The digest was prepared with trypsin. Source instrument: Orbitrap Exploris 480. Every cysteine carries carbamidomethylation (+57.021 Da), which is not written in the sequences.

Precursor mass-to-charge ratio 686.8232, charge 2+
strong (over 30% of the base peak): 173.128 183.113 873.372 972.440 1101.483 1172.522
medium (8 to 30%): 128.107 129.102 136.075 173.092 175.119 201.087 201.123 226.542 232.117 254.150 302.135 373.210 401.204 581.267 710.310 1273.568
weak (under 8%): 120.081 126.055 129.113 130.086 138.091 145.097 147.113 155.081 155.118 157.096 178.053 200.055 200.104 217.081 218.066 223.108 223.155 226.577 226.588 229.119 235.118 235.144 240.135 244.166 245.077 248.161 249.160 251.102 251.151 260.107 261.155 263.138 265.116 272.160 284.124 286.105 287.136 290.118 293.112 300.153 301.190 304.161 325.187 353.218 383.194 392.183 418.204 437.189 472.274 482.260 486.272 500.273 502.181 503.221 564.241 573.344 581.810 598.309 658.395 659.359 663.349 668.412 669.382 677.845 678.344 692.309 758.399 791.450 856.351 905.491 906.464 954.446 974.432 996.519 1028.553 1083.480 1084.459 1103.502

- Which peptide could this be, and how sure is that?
  VTAEVYEYNER - confident, 99%

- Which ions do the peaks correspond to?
  immonium R at 129.11, immonium Y at 136.08, internal TA-CO at 145.10, internal TA-H2O at 155.08, internal TA at 173.09, a2 at 173.13, y1 at 175.12, b2-H2O at 183.11, internal AE at 201.09, b2 at 201.12, internal EV at 229.12, internal VY-CO at 235.14, a3 at 244.17, b3-H2O at 254.15, internal VY at 263.14, internal YE-CO at 265.12, b3 at 272.16, internal TAE-H2O at 284.12, y2-NH3 at 287.14, internal YE at 293.11, internal AEV at 300.15, internal TAE at 302.14, y2 at 304.16, a4 at 373.21, b4-H2O at 383.19, internal EVY at 392.18, b4 at 401.20, y3 at 418.20, y6++ at 437.19, a5 at 472.27, b5-H2O at 482.26, b5 at 500.27, y4-NH3 at 564.24, y4 at 581.27, y5 at 710.31, y6-NH3 at 856.35, y6 at 873.37, y7 at 972.44, y8-H2O at 1083.48, y8-NH3 at 1084.46, y8 at 1101.48, y9 at 1172.52, y10 at 1273.57

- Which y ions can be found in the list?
  y1, y2, y3, y4, y5, y6, y7, y8, y9 and y10.

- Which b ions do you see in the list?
  b2, b3, b4 and b5.

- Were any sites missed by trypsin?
  No, none.

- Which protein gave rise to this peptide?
  Acetyltransferase, ribosomal protein N-acetylase (Ferpe_1306, H9UCZ0), residues 106 to 116.